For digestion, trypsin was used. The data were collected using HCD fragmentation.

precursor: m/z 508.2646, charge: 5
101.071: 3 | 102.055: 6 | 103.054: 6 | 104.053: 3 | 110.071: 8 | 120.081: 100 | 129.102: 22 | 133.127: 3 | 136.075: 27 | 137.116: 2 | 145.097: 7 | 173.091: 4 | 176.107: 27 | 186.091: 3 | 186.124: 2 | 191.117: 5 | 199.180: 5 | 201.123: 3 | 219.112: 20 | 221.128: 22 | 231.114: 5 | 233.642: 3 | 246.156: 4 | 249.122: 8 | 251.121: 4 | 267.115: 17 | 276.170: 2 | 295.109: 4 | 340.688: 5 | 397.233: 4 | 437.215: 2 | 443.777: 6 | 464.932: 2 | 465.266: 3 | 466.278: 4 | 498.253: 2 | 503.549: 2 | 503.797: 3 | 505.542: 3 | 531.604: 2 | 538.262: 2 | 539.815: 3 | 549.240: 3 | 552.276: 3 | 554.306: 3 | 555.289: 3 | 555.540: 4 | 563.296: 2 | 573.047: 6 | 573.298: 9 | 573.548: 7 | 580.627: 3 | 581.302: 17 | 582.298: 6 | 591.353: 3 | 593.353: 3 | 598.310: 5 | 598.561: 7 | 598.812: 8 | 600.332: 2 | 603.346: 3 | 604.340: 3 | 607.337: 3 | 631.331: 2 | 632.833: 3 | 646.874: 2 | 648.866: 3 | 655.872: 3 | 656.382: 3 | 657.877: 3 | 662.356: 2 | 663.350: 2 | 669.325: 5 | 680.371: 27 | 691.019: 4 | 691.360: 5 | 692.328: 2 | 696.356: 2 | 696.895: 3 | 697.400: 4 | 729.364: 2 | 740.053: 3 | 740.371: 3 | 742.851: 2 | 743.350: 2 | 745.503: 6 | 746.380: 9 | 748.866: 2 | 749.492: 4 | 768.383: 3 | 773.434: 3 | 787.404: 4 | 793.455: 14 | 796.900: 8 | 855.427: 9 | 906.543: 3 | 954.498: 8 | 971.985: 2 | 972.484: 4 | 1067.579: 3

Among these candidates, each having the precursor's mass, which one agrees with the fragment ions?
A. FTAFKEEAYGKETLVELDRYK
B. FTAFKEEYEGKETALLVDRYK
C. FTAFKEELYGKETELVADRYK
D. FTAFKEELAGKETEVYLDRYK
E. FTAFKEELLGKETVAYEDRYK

B. b and y ions that find a matching peak: 9 for A, 16 for B, 7 for C, 7 for D and 8 for E.

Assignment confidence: confident
Fragment annotation: {"466.278": "y3", "233.642": "y3++", "581.302": "y4", "680.371": "y5", "340.688": "y5++", "793.455": "y6", "397.233": "y6++", "906.543": "y7", "539.815": "y9++", "604.340": "y10++", "696.895": "y12++", "464.932": "y12+++", "971.985": "y16++", "691.019": "y17+++", "740.053": "y18+++", "249.122": "b2", "129.102": "y1-H2O", "563.296": "y4-H2O", "662.356": "y5-H2O", "663.350": "y5-NH3", "231.114": "b2-H2O", "221.128": "a2", "145.097": "int. TA-CO", "173.091": "int. TA", "186.124": "int. GK", "191.117": "int. AF-CO", "219.112": "int. AF", "276.170": "int. FK", "102.055": "Imm-E", "120.081": "Imm-F", "136.075": "Imm-Y", "465.266": "y12+++ iso1", "697.400": "y12++ iso1", "972.484": "y16++ iso1"}
Likely co-fragmented peptide: YMFTTEGHIVSVDEHLR [z=4] - b2 295.109, y4 554.306, y5 669.325, y7 855.427, y8 954.498, y9 1067.579